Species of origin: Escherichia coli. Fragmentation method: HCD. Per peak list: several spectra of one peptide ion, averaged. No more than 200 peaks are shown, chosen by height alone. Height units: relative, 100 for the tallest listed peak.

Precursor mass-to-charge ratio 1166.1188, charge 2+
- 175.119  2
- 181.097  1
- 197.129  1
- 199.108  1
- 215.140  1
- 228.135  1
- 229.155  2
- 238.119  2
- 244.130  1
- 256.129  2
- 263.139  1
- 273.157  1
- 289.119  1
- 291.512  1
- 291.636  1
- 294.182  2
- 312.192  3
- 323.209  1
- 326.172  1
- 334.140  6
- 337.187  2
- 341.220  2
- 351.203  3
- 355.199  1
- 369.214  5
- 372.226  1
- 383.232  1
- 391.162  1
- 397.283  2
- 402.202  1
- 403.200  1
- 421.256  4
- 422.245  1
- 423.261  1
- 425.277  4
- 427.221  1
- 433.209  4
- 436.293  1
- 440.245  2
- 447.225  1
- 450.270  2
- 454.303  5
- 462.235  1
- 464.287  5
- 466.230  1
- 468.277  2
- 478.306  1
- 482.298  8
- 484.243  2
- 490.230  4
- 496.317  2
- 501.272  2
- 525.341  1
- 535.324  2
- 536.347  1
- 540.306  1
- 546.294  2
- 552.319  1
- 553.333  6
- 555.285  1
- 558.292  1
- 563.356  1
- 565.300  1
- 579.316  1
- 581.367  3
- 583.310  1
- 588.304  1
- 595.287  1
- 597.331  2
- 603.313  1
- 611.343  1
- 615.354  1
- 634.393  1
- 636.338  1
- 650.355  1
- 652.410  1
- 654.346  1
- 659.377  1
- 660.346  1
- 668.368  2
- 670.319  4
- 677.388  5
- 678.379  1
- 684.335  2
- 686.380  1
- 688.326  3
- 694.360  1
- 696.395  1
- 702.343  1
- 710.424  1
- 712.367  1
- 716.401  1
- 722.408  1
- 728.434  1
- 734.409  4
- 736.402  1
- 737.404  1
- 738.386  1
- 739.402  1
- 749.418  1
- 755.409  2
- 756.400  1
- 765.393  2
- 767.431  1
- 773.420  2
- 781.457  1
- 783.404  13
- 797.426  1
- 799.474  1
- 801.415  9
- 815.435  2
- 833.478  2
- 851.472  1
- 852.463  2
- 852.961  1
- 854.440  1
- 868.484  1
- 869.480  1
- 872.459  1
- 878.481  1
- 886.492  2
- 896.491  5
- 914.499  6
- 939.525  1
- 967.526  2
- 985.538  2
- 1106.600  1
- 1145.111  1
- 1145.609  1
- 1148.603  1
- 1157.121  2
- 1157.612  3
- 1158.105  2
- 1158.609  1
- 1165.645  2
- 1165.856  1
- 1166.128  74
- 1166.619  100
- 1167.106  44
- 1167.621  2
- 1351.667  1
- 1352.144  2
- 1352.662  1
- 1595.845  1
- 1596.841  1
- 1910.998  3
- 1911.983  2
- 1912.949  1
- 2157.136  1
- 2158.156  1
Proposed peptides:
  GAVLASEQALREAGIELSDFVR - probable
Mods: none; Elemental formula: C101H167N29O34; Explained intensity: 54%; Bonds covered: 8 of 21; Protein match: NH(3)-dependent NAD(+) synthetase (nadE, P18843); Protein's organism: Escherichia coli; Order not fixed by the main ion series: G1-V3, A5-E7, A9-E12, A13-E16, L17-D19, F20-V21
Peak assignments:
ion	m/z
y1	175.12
b3	228.14
b4-H2O	323.21
b4	341.22
y3	421.26
b11-NH3²⁺	540.31
y6	736.40
y6+i	737.40
b8-H2O	738.39
b8-H2O+i	739.40
b8	756.40
y15²⁺	852.46
y15²⁺+i	852.96
y10	1106.60
precursor-H2O²⁺	1157.12
precursor-NH3²⁺	1157.61
precursor-NH3²⁺+i	1158.11
precursor-NH3²⁺+2i	1158.61
precursor²⁺	1166.13
precursor²⁺+i	1166.62
precursor²⁺+2i	1167.11
precursor²⁺+3i	1167.62
b16	1595.85
b16+i	1596.84
b19	1911.00
b19+i	1911.98
b21	2157.14
b21+i	2158.16